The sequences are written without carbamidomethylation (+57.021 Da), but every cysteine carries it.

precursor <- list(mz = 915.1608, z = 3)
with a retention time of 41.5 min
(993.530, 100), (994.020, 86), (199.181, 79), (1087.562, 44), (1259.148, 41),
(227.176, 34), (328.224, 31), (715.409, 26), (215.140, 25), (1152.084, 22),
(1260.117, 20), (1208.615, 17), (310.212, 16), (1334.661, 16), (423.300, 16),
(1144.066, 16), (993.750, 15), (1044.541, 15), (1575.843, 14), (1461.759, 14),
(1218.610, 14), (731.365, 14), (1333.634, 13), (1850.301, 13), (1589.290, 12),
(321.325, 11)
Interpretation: IITLESTPLNSIKDCETLGEILAGR
Probability: 90%
Modified residues: only the fixed ones
Calculated mass: 2742.4473 Da
Error: +4.8 ppm
Share of listed intensity explained: 70%
Precursor neutral mass: 2742.461 Da
Stretches of unproven order: S6-T7, P8-I12, C15-L18, G19-R25
What each peak is:
y7+: 715.409
y11+: 1218.610
y12+: 1333.634
y13+: 1461.759
y13++: 731.365
y18++: 993.530
y20++: 1087.562
y21++: 1152.084
y22++: 1208.615
y23++: 1259.148
b2+: 227.176
b3+: 328.224
b3-H2O+: 310.212
b4-H2O+: 423.300
a2+: 199.181
int IT: 215.140

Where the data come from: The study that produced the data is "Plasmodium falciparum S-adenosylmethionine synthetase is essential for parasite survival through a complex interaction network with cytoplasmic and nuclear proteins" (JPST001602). The sample: organism: Plasmodium falciparum; strain: NF54; extract: streptavidin pull-down of biotinylated proteins; method: nanoLC-MS/MS Orbitrap Exploris 480 DDA positive mode. The peptides come from proteins digested with trypsin. Fragmentation was done with HCD.